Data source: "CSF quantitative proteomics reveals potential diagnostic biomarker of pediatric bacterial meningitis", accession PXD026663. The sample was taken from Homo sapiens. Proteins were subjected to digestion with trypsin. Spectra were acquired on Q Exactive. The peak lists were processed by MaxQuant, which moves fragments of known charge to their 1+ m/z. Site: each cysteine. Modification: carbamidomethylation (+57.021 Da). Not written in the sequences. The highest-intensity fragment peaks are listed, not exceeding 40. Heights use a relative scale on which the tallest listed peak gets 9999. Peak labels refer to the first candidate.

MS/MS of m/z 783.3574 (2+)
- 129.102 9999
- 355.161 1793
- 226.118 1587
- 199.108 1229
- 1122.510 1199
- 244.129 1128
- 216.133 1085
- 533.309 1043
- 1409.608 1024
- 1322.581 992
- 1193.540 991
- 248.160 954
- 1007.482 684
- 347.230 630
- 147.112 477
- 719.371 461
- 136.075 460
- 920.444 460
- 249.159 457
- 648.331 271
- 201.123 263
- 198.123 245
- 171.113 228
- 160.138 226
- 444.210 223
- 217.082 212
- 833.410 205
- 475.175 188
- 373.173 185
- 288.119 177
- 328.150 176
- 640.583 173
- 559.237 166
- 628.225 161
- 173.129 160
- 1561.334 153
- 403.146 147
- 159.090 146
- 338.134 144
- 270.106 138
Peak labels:
147.112  y1 +K
248.160  y2 +T
1122.510  y10
1193.540  y11 +A
373.173  b3 +KED
444.210  b4 +A
129.102  y1-H2O
355.161  b3-H2O
Sequences that fit:
  KEDAKGMEDEGQTK (70%)
  KDEAKGMEDEGQTK (15%)